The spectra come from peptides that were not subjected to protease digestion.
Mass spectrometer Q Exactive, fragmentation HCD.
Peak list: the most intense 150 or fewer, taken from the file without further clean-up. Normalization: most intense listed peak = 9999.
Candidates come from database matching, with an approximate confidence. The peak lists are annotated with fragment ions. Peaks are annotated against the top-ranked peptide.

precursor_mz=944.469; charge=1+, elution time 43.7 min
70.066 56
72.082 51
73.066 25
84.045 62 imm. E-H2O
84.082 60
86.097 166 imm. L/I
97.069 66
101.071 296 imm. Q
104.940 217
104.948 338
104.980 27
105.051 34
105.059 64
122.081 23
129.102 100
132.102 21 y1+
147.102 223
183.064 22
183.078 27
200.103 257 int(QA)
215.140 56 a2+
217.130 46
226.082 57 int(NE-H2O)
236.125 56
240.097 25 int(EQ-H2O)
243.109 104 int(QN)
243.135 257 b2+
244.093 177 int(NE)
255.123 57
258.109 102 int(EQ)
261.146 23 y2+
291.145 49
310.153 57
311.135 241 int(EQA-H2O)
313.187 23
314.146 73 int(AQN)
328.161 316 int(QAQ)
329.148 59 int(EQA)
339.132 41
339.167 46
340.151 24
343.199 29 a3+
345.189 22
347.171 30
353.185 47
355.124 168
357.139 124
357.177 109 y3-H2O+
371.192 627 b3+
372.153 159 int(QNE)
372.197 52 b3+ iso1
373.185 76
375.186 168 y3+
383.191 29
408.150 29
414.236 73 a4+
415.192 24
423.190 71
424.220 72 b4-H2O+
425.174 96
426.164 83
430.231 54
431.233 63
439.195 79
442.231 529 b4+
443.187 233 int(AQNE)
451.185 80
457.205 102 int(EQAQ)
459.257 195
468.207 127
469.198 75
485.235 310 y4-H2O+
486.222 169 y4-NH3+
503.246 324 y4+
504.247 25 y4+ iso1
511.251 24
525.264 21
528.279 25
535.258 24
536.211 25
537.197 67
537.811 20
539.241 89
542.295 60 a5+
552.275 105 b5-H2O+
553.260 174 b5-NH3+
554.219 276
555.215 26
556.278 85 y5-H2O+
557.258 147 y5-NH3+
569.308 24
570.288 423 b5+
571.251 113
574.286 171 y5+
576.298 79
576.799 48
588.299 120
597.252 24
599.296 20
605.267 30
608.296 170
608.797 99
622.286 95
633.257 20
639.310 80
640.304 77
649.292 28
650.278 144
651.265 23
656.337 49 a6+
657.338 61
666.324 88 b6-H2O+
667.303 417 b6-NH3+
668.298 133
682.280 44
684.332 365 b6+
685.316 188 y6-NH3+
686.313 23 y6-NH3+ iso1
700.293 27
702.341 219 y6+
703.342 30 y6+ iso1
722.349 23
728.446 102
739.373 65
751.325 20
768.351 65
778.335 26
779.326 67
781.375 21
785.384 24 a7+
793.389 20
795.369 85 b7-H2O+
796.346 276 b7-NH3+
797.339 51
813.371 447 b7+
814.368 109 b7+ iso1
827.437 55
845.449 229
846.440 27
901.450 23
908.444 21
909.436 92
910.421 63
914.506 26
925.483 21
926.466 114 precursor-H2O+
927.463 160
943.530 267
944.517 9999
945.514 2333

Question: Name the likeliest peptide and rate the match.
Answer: LEQAQNEL
Posterior probability: 99%

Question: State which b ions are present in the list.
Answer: b2, b3, b4, b5, b6 and b7.

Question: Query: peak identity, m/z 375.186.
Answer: Peak at m/z 375.186, assigned y3+: the last 3 residues (NEL), charge 1+.

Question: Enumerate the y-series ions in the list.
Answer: y1, y2, y3, y4, y5 and y6.